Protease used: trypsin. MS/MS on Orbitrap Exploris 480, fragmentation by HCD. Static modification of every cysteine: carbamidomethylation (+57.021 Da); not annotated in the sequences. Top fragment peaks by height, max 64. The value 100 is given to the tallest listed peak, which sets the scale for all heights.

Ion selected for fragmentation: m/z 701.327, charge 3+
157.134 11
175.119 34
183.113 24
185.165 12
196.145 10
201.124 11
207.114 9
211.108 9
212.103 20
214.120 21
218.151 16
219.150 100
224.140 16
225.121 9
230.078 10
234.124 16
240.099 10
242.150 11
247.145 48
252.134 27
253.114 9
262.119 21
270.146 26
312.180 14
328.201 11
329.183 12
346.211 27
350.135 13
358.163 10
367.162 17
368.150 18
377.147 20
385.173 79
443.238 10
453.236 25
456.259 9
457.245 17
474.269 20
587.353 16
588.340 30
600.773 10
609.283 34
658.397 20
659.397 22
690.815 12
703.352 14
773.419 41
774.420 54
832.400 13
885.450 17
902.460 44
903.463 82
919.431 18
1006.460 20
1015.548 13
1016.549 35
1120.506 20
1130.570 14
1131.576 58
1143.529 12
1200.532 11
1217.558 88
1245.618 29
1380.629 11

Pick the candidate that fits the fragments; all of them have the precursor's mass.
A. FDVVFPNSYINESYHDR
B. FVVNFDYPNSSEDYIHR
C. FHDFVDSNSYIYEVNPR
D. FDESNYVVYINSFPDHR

B
For the b and y ions, the match counts are 1 for A, 13 for B, 1 for C and 2 for D.

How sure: very strong, 99%
Matched peaks:
m/z 175.12: y1 +R
m/z 312.18: y2 +H
m/z 703.35: y5 +DYI
m/z 832.40: y6 +E
m/z 919.43: y7 +S
m/z 1006.46: y8 +S
m/z 1120.51: y9 +N
m/z 1217.56: y10 +P
m/z 609.28: y10²⁺
m/z 1380.63: y11 +Y
m/z 690.82: y11²⁺
m/z 247.15: b2 +FV
m/z 346.21: b3 +V
m/z 1200.53: y10-NH3
m/z 600.77: y10-NH3²⁺
m/z 328.20: b3-H2O
m/z 219.15: a2
m/z 377.15: internal-NFD